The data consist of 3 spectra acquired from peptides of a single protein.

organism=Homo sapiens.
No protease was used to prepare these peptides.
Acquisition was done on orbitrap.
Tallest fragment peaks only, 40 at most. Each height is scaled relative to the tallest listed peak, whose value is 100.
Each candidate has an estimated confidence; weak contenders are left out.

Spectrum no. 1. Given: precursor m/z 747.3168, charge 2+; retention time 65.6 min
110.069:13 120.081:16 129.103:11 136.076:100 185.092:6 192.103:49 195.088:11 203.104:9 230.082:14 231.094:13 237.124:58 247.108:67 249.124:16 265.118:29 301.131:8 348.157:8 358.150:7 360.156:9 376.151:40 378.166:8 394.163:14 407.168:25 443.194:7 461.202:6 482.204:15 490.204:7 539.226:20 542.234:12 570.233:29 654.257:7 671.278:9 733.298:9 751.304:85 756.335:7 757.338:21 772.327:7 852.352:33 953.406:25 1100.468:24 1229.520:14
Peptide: YTEFTTPDGHYY (confident)
Peak identities:
imm. Y	136.076
y6	751.304
b2-H2O	247.108
a2	237.124
y6++	376.151
y7	852.352
b2	265.118
int PDGHY	570.233
y8	953.406
int PDGH	407.168
y9	1100.468
y4	539.226
int FT	249.124
imm. F	120.081
y3	482.204
b3	394.163
y10	1229.520
imm. H	110.069
int GH	195.088
y6-H2O	733.298
int TT	203.104
int TEF-H2O	360.156
int TEF	378.166
int HY	301.131
int GHY	358.150
y5	654.257
int TT-H2O	185.092

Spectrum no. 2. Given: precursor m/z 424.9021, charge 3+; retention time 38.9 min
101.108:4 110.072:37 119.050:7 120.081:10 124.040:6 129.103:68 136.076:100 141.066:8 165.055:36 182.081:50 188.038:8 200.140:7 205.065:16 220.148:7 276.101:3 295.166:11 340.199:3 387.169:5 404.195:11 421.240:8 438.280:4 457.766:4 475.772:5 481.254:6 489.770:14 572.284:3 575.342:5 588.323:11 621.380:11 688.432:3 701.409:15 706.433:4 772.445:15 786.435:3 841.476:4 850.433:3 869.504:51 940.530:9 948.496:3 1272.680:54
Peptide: KGM(ox)APALRHLY (confident)
Peak identities:
imm. Y	136.076
precursor	1272.680
y7	869.504
y1	182.081
imm. H	110.072
int GM(ox)	205.065
y6	772.445
y5	701.409
b9++	489.770
y2	295.166
b4	404.195
y4	588.323
y8	940.530
b8++	421.240
b9-NH3++	481.254
int PALRH	575.342
b4-NH3	387.169
b8	841.476
int PALR	438.280
a1	101.108
int GM(ox)A	276.101
b6	572.284
b4-CH4SO	340.199

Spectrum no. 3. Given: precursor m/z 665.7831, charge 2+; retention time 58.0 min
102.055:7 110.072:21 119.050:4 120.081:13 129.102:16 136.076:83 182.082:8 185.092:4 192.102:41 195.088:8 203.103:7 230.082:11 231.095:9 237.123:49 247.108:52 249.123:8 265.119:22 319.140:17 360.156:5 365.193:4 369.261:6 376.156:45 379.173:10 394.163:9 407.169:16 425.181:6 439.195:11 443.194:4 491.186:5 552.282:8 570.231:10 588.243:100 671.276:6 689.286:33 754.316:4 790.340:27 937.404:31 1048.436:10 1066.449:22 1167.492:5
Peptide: YTEFTTPDGHY (confident)
Peak identities:
y5	588.243
imm. Y	136.076
b2-H2O	247.108
a2	237.123
y3	376.156
y6	689.286
y8	937.404
y7	790.340
b2	265.119
y9	1066.449
imm. H	110.072
y2	319.140
int PDGH	407.169
imm. F	120.081
y9-H2O	1048.436
y5-H2O	570.231
b3	394.163
y1	182.082
int GH	195.088
int FT	249.123
imm. E	102.055
int TT	203.103
y6-H2O	671.276
y10	1167.492
y4	491.186
int TT-H2O	185.092

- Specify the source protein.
  Plasminogen activator inhibitor 1 (SERPINE1, P05121).

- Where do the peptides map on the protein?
  KGMAPALRHLY (92-102), YTEFTTPDGHY (233-243), YTEFTTPDGHYY (233-244).

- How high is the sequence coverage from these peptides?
  That is 23 of 402 residues, so 6%.